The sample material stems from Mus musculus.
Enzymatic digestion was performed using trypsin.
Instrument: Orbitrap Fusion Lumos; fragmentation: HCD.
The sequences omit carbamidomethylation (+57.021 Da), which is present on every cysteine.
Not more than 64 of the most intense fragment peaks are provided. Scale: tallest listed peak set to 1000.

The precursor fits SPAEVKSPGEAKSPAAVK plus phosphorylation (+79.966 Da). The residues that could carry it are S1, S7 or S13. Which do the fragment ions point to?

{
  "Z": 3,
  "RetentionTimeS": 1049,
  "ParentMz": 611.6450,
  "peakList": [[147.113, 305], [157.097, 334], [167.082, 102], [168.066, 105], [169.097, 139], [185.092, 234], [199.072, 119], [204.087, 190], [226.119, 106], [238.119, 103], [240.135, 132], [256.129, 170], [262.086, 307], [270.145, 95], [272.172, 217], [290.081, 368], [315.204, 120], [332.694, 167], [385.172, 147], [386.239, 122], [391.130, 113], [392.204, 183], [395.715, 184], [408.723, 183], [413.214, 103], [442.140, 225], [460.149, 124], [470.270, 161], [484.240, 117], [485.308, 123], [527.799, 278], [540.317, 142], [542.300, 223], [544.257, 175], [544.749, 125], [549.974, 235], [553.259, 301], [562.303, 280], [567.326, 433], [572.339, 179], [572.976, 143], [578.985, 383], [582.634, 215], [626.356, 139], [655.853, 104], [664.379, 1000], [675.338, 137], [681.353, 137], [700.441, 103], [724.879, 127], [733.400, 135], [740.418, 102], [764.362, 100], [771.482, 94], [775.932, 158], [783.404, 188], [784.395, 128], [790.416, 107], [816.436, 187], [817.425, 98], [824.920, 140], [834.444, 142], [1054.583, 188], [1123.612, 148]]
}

When tested against b2+ at 185.092, b3+ at 256.129 and b4+ at 385.172, the placement at S7 holds and the placement at S1 does not. The assignment to S7 agrees with y11++ at 527.799, y6+ at 572.339 and y11+ at 1054.583, while the assignment to S13 does not. It is on S7, making the peptide SPAEVKS[Phospho]PGEAKSPAAVK.

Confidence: very strong
What each peak is: {"y1+": 147.113, "a2+": 157.097, "b2-H2O+": 167.082, "b2+": 185.092, "b3-H2O+": 238.119, "internal PAA": 240.135, "b3+": 256.129, "b4+": 385.172, "y8++": 386.239, "y10-H2O++": 470.270, "b5+": 484.240, "y5+": 485.308, "y11++": 527.799, "y12-H3PO4++": 562.303, "y6+": 572.339, "precursor-H3PO4+++": 578.985, "y17+++": 582.634, "y13-H3PO4++": 626.356, "y13++": 675.338, "b7-H3PO4+": 681.353, "y7+": 700.441, "y14++": 724.879, "y15-H3PO4++": 740.418, "y8+": 771.482, "y16-H3PO4++": 775.932, "y16++": 824.920, "y11+": 1054.583, "y12-H3PO4+": 1123.612}